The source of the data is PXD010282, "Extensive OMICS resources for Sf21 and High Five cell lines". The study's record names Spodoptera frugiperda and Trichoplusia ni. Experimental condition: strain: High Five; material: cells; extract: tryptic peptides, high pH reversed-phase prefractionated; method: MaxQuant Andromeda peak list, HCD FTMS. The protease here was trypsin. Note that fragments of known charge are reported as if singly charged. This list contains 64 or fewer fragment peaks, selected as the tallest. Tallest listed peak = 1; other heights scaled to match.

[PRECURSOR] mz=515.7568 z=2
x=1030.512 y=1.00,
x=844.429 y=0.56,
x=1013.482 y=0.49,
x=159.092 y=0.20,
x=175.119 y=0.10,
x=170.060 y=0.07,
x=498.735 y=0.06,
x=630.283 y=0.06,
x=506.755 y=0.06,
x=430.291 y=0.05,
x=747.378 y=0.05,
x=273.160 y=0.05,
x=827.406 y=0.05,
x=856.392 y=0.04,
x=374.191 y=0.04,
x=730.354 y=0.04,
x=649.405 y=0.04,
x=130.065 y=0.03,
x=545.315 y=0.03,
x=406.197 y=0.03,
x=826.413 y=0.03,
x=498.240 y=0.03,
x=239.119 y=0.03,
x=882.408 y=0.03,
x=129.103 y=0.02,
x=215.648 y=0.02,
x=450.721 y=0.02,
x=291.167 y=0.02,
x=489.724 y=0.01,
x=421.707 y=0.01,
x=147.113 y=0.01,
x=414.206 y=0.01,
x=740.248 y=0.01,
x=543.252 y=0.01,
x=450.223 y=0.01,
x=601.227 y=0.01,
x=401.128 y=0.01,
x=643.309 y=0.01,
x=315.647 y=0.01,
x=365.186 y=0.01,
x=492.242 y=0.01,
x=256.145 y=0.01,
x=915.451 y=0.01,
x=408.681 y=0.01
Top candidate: WPSDDVRR (very high, 98%)
Mods: none | Error: -0.1 ppm | Backbone bonds with an ion: 5 of 7 | Observed mass: 1029.499 Da
Explained peaks: 1030.512 [precursor+] | 844.429 [y7+] | 159.092 [imm(W)] | 175.119 [y1+] | 506.755 [precursor-H2O++] | 430.291 [y3+] | 747.378 [y6+] | 273.160 [y4++] | 827.406 [y7-NH3+] | 856.392 [b7+] | 374.191 [y6++] | 730.354 [y6-NH3+] | 545.315 [y4+] | 826.413 [y7-H2O+] | 414.206 [y7-NH3++] | 601.227 [b5+] | 643.309 [y5-NH3+] | 365.186 [y6-H2O++] | 256.145 [a2+]